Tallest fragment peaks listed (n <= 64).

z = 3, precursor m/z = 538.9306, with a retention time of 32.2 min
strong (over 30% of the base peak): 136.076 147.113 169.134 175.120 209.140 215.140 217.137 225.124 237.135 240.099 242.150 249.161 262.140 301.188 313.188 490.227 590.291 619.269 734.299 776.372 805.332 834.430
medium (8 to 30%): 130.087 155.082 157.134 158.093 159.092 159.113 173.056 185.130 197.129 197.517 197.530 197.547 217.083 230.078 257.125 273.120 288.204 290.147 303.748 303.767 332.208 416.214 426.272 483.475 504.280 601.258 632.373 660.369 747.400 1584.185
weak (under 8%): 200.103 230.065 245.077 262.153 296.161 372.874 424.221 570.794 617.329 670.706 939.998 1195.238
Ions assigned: y1 +R 175.12 | y2 +D 290.15 | y4 +AE 490.23 | y5 +E 619.27 | y6 +D 734.30 | y7 +A 805.33 | b2 +IQ 242.15 | b3 +A 313.19 | b4 +L 426.27 | y1-NH3 158.09 | y2-NH3 273.12 | y5-H2O 601.26 | b2-NH3 225.12 | b3-NH3 296.16
Plausible peptides: {"IQALQQQADEAEDR": 0.99}
Modifications: none
Formula: C65H107N21O27
Monoisotopic mass: 1613.7645 Da
Precursor error: +3.4 ppm
Explained intensity: 33%
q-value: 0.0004
From protein: Tropomyosin alpha-4 chain (TPM4, P02561)
Location: 14-27
Order taken from the database: I1-Q2, A11-E12

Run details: This one is from Equus caballus. Label-free proteomics of horse cheek tooth dental pulp to characterise protein changes with ageing and dental disease. Teeth came from mature adult, old healthy and diseased (apical infection) horses, with old healthy teeth as age-matched controls for disease. The sample: material: dental pulp of cheek tooth; extract: guanidine hydrochloride extract. Proteins were proteolysed with trypsin. Source instrument: Q Exactive HF.